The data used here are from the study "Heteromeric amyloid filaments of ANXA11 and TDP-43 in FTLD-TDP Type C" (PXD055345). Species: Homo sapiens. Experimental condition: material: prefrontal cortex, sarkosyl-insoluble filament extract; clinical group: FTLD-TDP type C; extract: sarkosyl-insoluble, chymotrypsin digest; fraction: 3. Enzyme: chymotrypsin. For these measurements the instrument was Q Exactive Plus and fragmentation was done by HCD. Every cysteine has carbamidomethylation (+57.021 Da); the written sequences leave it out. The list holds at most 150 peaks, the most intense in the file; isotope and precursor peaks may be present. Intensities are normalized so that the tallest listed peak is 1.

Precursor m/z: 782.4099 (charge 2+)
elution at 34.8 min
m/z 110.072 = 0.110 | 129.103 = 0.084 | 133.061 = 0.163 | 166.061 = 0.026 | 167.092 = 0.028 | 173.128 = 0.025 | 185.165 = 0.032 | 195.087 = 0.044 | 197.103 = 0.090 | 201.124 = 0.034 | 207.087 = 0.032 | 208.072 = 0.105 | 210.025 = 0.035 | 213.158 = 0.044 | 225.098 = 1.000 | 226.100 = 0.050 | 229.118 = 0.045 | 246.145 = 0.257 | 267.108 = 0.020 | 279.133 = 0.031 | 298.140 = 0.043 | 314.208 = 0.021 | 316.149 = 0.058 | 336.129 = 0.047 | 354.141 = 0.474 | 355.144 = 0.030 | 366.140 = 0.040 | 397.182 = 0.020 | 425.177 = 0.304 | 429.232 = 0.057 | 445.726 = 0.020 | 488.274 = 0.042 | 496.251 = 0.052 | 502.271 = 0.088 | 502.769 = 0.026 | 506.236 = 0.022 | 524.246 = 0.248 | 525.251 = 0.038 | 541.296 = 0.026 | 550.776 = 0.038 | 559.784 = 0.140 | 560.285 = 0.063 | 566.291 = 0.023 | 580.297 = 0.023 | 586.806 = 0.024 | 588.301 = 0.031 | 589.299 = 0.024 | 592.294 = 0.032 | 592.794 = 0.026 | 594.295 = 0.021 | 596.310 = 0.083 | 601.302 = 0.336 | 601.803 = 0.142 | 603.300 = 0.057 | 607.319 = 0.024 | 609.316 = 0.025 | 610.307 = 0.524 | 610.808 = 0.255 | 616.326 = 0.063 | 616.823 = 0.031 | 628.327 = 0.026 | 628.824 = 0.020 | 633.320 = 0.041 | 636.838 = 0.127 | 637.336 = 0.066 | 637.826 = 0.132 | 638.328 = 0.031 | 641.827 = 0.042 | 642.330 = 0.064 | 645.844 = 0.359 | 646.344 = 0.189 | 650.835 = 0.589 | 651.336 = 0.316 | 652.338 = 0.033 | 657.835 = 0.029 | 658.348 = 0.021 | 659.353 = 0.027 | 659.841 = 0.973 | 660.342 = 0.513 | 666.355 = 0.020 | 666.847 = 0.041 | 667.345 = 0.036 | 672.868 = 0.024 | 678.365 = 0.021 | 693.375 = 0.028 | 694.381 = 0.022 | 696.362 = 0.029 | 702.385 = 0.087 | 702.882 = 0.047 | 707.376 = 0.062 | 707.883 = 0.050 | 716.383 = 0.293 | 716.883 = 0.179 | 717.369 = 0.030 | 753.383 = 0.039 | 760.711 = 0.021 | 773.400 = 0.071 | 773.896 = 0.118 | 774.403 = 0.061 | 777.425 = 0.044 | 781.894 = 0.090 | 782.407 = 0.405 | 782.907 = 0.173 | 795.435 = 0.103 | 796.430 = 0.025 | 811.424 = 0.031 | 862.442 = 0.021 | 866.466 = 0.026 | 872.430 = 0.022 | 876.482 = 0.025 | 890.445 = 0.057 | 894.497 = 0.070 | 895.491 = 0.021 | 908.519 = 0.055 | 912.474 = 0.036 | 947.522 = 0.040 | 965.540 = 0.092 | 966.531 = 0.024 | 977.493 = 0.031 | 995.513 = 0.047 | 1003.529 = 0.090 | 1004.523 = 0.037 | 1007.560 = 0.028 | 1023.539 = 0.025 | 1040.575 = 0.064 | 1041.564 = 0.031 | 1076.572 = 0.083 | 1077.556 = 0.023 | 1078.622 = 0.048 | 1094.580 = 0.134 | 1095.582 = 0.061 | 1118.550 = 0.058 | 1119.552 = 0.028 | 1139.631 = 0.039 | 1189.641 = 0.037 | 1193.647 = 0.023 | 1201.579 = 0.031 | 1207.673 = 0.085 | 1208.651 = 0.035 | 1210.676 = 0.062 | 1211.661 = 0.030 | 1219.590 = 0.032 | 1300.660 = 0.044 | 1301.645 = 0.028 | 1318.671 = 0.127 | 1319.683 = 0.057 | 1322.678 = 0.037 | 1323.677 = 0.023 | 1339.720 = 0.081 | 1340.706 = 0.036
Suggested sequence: SHEAVKTHIDTVIN
Match confidence: 0.99
Lower-ranked matches: n/a
Mods: none
Precursor error: -0.0 ppm
Backbone bonds with an ion: 12 of 13
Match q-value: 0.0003
From protein: AP-2 complex subunit alpha-1 (AP2A1, O95782)
Residues: 362-375
Neutral mass: 1562.805 Da
Order not shown by the fragments: S1-H2
Annotated peaks: 110.072 -> imm H, 133.061 -> y1, 173.128 -> internal-TV-CO, 185.165 -> internal-VI-CO, 197.103 -> a2, 201.124 -> internal-TV, 207.087 -> b2-H2O, 213.158 -> internal-VI, 225.098 -> b2, 226.100 -> b2 iso1, 229.118 -> y2-NH3, 246.145 -> y2, 267.108 -> internal-HE, 298.140 -> internal-DTV-H2O, 314.208 -> internal-TVI, 316.149 -> internal-DTV, 336.129 -> b3-H2O, 354.141 -> b3, 355.144 -> b3 iso1, 397.182 -> a4, 425.177 -> b4, 429.232 -> y4-NH3, 445.726 -> b8++, 496.251 -> a5, 502.271 -> b9++, 502.769 -> b9++ iso1, 506.236 -> b5-H2O, 524.246 -> b5, 525.251 -> b5 iso1, 550.776 -> b10-H2O++, 559.784 -> b10++, 560.285 -> b10++ iso1, 601.302 -> b11-H2O++, 601.803 -> b11-H2O++ iso1, 610.307 -> b11++, 610.808 -> b11++ iso1, 650.835 -> b12-H2O++, 651.336 -> b12-H2O++ iso1, 659.841 -> b12++, 660.342 -> b12++ iso1, 707.376 -> b13-H2O++, 707.883 -> b13-H2O++ iso1, 716.383 -> b13++, 716.883 -> b13++ iso1, 753.383 -> b7, 773.400 -> precursor-H2O++, 773.896 -> precursor-NH3++, 774.403 -> precursor-NH3++ iso1, 782.407 -> precursor++, 782.907 -> precursor++ iso1, 811.424 -> y7, 872.430 -> b8-H2O, 890.445 -> b8, 912.474 -> y8, 1003.529 -> b9, 1023.539 -> y9-NH3, 1040.575 -> y9, 1118.550 -> b10, 1119.552 -> b10 iso1, 1139.631 -> y10, 1193.647 -> y11-NH3, 1210.676 -> y11, 1300.660 -> b12-H2O, 1301.645 -> b12-NH3, 1318.671 -> b12, 1319.683 -> b12 iso1, 1339.720 -> y12